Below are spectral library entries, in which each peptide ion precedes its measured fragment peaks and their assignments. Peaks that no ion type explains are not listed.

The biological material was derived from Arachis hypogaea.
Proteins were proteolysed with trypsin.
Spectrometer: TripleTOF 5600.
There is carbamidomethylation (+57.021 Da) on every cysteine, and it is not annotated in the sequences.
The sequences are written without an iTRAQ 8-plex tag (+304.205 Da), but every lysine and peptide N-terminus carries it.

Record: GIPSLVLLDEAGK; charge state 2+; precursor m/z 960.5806
298.173 (rel. 3) [IPS internal]
305.207 (rel. 9) [whole tag]
362.230 (rel. 74) [b_1]
397.243 (rel. 5) [PSLV internal]
447.315 (rel. 44) [a_2]
451.314 (rel. 10) [y_1]
475.313 (rel. 100) [b_2]
508.335 (rel. 14) [y_2]
579.367 (rel. 8) [y_3]
659.404 (rel. 3) [b_4]
708.406 (rel. 16) [y_4]
772.492 (rel. 9) [b_5]
823.458 (rel. 5) [y_5]
871.558 (rel. 18) [b_6]
936.514 (rel. 8) [y_6]
984.633 (rel. 5) [b_7]
1049.599 (rel. 5) [y_7]
1097.710 (rel. 4) [b_8]
1148.680 (rel. 3) [y_8]
1212.750 (rel. 9) [b_9]
1261.760 (rel. 3) [y_9]
1341.788 (rel. 3) [b_10]
1348.769 (rel. 4) [y_10]
1427.828 (rel. 4) [y_11-H2O]
1445.847 (rel. 51) [y_11]
1469.831 (rel. 4) [b_12]
Chance of being right: 0.99

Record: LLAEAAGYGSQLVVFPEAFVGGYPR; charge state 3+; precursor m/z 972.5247
136.075 (rel. 100) [Y immonium]
255.146 (rel. 42) [y_2-NH3]
272.172 (rel. 35) [y_2]
273.120 (rel. 22) [GSQ internal]
298.141 (rel. 56) [PEA internal]
305.214 (rel. 21) [whole tag]
418.292 (rel. 67) [b_1]
531.375 (rel. 43) [b_2]
602.423 (rel. 31) [b_3]
648.341 (rel. 33) [y_6]
731.458 (rel. 53) [b_4]
802.485 (rel. 54) [b_5]
866.454 (rel. 24) [y_8]
873.546 (rel. 48) [b_6]
930.538 (rel. 26) [b_7]
1092.551 (rel. 99) [y_10]
1093.623 (rel. 28) [b_8]
1150.626 (rel. 23) [b_9]
1237.684 (rel. 23) [b_10]
1239.632 (rel. 75) [y_11]
1240.620 (rel. 21) [y_24-H2O++]
1338.673 (rel. 89) [y_12]
1347.709 (rel. 36) [b_11-H2O]
1437.762 (rel. 25) [y_13]
1478.790 (rel. 36) [b_12]
Chance of being right: 0.99

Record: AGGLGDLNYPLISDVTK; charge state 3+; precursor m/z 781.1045
136.075 (rel. 62) [Y immonium]
183.148 (rel. 36) [PL-CO internal]
211.143 (rel. 37) [PL internal]
228.134 (rel. 9) [LN internal]
305.212 (rel. 11) [whole tag]
324.228 (rel. 7) [PLI internal]
376.246 (rel. 33) [b_1]
433.267 (rel. 15) [b_2]
451.313 (rel. 35) [y_1]
490.287 (rel. 38) [b_3]
526.286 (rel. 7) [PLISD internal]
552.360 (rel. 36) [y_2]
603.370 (rel. 21) [b_4]
651.425 (rel. 26) [y_3]
660.399 (rel. 14) [b_5]
766.456 (rel. 9) [y_4]
775.420 (rel. 100) [b_6]
853.485 (rel. 56) [y_5]
888.507 (rel. 11) [b_7]
966.576 (rel. 24) [y_6]
1002.544 (rel. 94) [b_8]
1165.611 (rel. 39) [b_9]
1176.699 (rel. 15) [y_8]
Chance of being right: 0.99

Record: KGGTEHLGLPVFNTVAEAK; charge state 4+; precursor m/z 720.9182
110.071 (rel. 26) [H immonium]
406.900 (rel. 9) [b_6+++]
451.314 (rel. 52) [y_1]
458.235 (rel. 10) [PVFN internal]
463.604 (rel. 18) [b_8+++]
522.359 (rel. 37) [y_2]
541.314 (rel. 15) [b_5++]
651.395 (rel. 30) [y_3]
653.716 (rel. 10) [b_13+++]
666.395 (rel. 16) [b_7++]
681.392 (rel. 20) [y_10-H2O++]
694.903 (rel. 57) [b_8++]
737.517 (rel. 11) [b_1]
821.498 (rel. 13) [y_5]
1021.585 (rel. 8) [b_14-H2O++]
1081.638 (rel. 10) [b_5]
1218.706 (rel. 44) [b_6]
1473.894 (rel. 18) [a_9]
1501.884 (rel. 100) [b_9]
1698.009 (rel. 24) [b_11]
1845.078 (rel. 24) [b_12]
Chance of being right: 0.99